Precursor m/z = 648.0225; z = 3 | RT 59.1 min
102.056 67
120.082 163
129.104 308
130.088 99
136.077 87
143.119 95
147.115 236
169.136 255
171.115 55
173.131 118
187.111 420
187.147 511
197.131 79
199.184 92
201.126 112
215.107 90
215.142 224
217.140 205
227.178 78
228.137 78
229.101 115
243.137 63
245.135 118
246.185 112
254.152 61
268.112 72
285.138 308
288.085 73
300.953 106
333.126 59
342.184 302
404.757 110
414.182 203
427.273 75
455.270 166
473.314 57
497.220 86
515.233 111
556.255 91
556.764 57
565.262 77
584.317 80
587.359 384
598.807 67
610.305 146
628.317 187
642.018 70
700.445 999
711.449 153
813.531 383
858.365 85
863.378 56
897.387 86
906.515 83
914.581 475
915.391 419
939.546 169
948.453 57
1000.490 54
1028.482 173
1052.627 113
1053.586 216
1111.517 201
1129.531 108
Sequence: FHETIN(deam)DGLTILNNIVK
Conf.: very likely, 90%
Also possible: FHETIN(deam)DGLTILNNLVK (long shot, 5%)
Leucine and isoleucine cannot be told apart here.
Modifications: deamidation on N6; Molecular formula: C87H140N22O28; Calculated monoisotopic mass: 1941.0207 Da; Error: +12.8 ppm; Intensity explained: 68%; Bond coverage: 12 of 16; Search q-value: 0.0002; Stretches of unproven order: F1-H2, N6-G8, N14-I15
Ions assigned for the leading candidate: immonium E = 102.06 | immonium F = 120.08 | y1-18 = 129.10 | y1-17 = 130.09 | internal-GL-28 = 143.12 | y1 = 147.12 | internal-GL = 171.12 | internal-TI-28 = 187.15 | internal-TI-18 = 197.13 | internal-IL-28 = 199.18 | internal-TI = 215.14 | internal-IL = 227.18 | internal-LN = 228.14 | y2 = 246.19 | b2 = 285.14 | internal-N(deam)DG = 288.09 | internal-LNN = 342.18 | b3 = 414.18 | internal-ILNN = 455.27 | y4 = 473.31 | b4-18 = 497.22 | b4 = 515.23 | y5 = 587.36 | b5-18 = 610.31 | b5 = 628.32 | prec-18^3 = 642.02 | y6 = 700.45 | y7 = 813.53 | b8-18 = 897.39 | y8 = 914.58 | b8 = 915.39 | a9 = 1000.49 | b9 = 1028.48 | b10-18 = 1111.52 | b10 = 1129.53

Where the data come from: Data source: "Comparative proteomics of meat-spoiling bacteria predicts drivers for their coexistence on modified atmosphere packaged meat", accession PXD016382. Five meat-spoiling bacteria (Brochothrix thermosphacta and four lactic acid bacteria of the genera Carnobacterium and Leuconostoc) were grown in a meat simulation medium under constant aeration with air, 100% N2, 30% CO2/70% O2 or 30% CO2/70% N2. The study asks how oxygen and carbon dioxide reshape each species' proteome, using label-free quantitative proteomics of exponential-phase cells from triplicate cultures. Sample details: material: bacterial cells; medium: meat simulation medium; time: exponential growth phase. The protease here was trypsin. Instrument: Q Exactive HF-X; fragmentation: HCD.